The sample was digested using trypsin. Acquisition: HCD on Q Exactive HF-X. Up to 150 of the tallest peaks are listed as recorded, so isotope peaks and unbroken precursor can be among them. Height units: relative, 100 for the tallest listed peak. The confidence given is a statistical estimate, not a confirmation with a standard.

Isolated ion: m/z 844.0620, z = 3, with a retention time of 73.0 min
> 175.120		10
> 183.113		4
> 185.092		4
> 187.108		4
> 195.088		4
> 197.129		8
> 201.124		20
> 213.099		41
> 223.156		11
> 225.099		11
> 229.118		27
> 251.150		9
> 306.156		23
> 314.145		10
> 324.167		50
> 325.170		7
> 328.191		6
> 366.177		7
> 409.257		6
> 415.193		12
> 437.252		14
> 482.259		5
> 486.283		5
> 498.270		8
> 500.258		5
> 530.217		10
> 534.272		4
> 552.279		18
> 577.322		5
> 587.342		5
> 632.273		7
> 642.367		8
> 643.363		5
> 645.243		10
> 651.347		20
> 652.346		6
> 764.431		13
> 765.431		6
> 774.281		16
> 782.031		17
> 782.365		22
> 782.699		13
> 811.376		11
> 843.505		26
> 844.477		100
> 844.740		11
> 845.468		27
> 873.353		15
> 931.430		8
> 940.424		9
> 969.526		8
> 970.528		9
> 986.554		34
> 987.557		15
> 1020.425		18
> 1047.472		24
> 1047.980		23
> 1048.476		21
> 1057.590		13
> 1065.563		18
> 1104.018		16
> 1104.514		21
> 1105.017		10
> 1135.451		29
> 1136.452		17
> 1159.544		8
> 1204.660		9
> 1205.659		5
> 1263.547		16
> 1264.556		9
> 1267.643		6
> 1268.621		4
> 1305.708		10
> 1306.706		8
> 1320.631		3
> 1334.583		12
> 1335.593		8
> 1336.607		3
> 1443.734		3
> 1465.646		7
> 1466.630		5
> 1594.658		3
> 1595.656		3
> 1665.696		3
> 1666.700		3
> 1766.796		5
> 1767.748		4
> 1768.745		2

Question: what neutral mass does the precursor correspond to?
It is 2529.164 Da, since (m/z − 1.00728) × 3 gives that value.

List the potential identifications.
VSHIDVITAEMAKDFVEDDTTHG
Assignment confidence: high, 99%

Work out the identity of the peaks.
b3	324.17
y2	213.10
y10	1135.45
y19^2	1047.47
b3-H2O	306.16
y19^2 13C	1047.98
y21^3 13C	782.37
y20^2 13C	1104.51
y19^2 13C2	1048.48
b6	651.35
b10	1065.56
b5	552.28
y9	1020.43
y21^3	782.03
y10 13C	1136.45
y20^2	1104.02
y7	774.28
y11	1263.55
y8	873.35
b4	437.25
y21^3 13C2	782.70
b7	764.43
y4	415.19
y12	1334.58
int. SH	225.10
int. HI-CO	223.16
y20^2 13C2	1105.02
y3	314.15
y5	530.22
y6	645.24
int. HI	251.15
y17^2	940.42
y11 13C	1264.56
y12 13C	1335.59
b21^2	1159.54
y17-H2O^2	931.43
y11^2	632.27
b3 13C	325.17
y13	1465.65
int. HID	366.18
b7 13C	765.43
b6 13C	652.35
a4	409.26
b12	1267.64
b2	187.11
y2-H2O	195.09
b5-H2O	534.27
y12 13C2	1336.61
y14 13C	1595.66
y14	1594.66
y15 13C	1666.70
y15	1665.70
Probably mixed in: VETGVLKPGM(ox)VVTFAPVNVTTEVK, 3+, precursor 844.47. Ions: b2 229.12, y5 577.32, y9 986.55, y10 1057.59, y11 1204.66, y12 1305.71